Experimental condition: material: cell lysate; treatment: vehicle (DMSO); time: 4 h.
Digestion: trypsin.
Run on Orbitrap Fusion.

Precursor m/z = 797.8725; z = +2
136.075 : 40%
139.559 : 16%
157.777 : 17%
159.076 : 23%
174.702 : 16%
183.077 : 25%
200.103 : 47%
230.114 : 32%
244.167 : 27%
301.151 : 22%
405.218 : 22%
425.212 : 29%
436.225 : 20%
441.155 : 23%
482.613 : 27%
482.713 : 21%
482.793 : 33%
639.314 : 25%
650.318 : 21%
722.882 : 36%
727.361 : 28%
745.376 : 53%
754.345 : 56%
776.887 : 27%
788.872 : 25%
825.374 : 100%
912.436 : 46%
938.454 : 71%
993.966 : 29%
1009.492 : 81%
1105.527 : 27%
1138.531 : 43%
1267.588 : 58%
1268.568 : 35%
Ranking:
#1 AQQEEALADDVYSR (99%)
Modifications: none
Molecular formula: C66H103N19O27
Explained intensity: 50%
Source protein: Penicillin-binding protein transpeptidase domain-containing protein (CLOSTASPAR_02965, C0D128)
Position in protein: 21-34
Species: [Clostridium] asparagiforme
Precursor neutral mass: 1593.730 Da
Order taken from the database: A1-Q2, D10-V11, Y12-R14
Peak labels: 136.075 -> Imm-Y | 183.077 -> b2-NH3 | 200.103 -> b2 | 425.212 -> y3 | 639.314 -> y5 | 754.345 -> y6 | 788.872 -> prec-H2O++ | 825.374 -> y7 | 938.454 -> y8 | 1009.492 -> y9 | 1138.531 -> y10 | 1267.588 -> y11